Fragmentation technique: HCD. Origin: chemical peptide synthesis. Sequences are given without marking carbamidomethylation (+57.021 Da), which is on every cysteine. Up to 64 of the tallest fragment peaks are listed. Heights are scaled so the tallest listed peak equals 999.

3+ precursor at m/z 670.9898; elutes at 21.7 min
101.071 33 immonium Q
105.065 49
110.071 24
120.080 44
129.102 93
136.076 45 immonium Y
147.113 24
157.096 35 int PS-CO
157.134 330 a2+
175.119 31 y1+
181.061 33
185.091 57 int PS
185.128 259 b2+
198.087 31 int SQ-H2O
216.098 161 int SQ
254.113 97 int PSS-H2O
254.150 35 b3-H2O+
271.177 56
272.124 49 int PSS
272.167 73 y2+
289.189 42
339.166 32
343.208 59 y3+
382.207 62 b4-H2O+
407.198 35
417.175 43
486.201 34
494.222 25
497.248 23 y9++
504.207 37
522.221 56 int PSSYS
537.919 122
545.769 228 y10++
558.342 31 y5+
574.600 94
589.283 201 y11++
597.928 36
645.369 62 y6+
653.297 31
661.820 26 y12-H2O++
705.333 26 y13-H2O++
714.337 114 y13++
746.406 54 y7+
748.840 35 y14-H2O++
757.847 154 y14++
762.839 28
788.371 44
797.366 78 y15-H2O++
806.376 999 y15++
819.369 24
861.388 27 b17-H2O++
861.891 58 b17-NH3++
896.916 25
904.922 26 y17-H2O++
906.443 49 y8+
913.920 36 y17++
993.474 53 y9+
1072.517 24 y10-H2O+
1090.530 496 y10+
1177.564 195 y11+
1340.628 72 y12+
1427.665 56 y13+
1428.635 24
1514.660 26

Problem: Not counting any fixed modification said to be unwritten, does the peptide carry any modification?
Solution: None to report.

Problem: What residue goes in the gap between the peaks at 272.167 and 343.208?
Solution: Between the peaks lies a gap of 71.041, matching alanine (A), for which the residue mass is 71.037.

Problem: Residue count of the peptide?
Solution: Length: 19 residues.

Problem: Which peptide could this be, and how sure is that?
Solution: ALSQPSSYSPSCTSSKAPR
How sure: near certain
Competing matches: nothing close

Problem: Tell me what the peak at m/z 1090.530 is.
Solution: m/z: 1090.530 | Ion: y10+ | Description: the last 10 residues (PSCTSSKAPR), charge 1+